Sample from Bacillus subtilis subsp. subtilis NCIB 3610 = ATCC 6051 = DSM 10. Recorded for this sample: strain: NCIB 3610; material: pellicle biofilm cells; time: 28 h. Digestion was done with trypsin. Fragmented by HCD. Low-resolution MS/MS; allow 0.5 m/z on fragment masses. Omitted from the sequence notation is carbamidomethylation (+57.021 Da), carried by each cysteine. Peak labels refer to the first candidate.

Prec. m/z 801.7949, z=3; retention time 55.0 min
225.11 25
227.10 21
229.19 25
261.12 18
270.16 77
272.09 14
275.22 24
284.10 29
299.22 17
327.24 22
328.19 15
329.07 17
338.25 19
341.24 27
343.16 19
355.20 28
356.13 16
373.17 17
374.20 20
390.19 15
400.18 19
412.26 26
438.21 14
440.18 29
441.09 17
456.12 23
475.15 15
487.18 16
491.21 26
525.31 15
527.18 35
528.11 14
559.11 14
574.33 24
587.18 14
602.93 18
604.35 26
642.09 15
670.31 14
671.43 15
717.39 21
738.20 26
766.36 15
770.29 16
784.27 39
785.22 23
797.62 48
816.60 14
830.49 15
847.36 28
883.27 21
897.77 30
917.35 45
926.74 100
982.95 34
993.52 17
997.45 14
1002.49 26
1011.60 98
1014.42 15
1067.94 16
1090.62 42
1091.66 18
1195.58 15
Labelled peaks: 390.19: y3, 527.18: y4, 642.09: y5, 770.29: y6, 883.27: y7, 797.62: y14++, 847.36: y15++, 897.77: y16++, 982.95: y18++, 1067.94: y20++, 270.16: b3, 440.18: b5, 373.17: y3-NH3, 528.11: y4 M+1
Proposed sequence: VGLLGLGTVGSGVVK[Butyryl]IIQDHQDK, probability 70%
Measured neutral mass: 2402.363 Da